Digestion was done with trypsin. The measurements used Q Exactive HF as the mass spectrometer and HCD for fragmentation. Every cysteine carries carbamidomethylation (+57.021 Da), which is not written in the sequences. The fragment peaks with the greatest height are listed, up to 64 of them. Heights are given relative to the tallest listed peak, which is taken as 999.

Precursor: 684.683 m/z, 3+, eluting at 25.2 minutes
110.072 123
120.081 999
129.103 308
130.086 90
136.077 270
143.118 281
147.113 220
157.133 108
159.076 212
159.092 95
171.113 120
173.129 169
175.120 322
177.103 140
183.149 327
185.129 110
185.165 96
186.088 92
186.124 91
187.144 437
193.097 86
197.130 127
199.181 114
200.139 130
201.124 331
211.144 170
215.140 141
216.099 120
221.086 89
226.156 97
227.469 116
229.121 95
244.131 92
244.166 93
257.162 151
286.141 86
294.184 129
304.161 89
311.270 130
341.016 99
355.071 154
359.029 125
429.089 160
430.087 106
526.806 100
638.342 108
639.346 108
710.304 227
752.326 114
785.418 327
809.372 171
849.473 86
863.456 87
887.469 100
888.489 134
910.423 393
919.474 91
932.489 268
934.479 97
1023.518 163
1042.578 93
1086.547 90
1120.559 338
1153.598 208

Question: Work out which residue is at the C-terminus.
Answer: That is arginine (R).

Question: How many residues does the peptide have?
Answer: It has 17 residues.

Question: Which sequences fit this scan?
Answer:
- SPKPLDFFPLTVNYEER 99%

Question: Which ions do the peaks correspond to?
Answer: 120.081 -> imm F; 136.077 -> imm Y; 175.120 -> y1+; 304.161 -> y2+; 638.342 -> b6+; 710.304 -> y5+; 785.418 -> b7+; 809.372 -> y6+; 910.423 -> y7+; 932.489 -> b8+; 934.479 -> y15++; 1023.518 -> y8+; 1120.559 -> y9+

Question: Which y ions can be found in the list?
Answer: y1, y2, y5, y6, y7, y8, y9 and y15.

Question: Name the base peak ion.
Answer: Ion: imm F. m/z: 120.081. Corresponds to the immonium ion of phenylalanine.

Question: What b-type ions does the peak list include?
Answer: b6, b7 and b8.

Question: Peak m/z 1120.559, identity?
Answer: Peak at m/z 1120.559, assigned y9+: the last 9 residues (PLTVNYEER), charge 1+.